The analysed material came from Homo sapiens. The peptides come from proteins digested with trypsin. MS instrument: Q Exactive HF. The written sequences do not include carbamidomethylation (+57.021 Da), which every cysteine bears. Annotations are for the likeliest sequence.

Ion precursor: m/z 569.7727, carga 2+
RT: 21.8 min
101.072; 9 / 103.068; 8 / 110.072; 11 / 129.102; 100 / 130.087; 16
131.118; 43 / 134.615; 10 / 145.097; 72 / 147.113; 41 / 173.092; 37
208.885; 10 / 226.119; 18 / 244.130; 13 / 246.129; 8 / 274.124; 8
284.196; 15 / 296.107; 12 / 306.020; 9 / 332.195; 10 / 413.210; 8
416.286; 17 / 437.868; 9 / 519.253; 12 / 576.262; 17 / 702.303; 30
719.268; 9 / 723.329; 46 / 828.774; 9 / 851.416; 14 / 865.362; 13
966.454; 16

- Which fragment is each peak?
  y1 +K = 147.11, y3 +NA = 332.20, y5 +DE = 576.26, y6 +F = 723.33, y7 +K = 851.42, y8 +D = 966.45, y9²⁺ +A = 519.25, b2 +TA = 173.09, y1-H2O = 129.10, y1-NH3 = 130.09, a2 = 145.10, int DK = 244.13

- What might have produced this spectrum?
  TADKFDENAK [secure]

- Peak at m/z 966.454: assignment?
  That's y8 at m/z 966.454, in other words the last 8 residues (DKFDENAK), charge 1+.

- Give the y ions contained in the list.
  y1, y3, y5, y6, y7, y8 and y9.

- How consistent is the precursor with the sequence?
  Computed m/z 569.7724, giving +0.6 ppm error.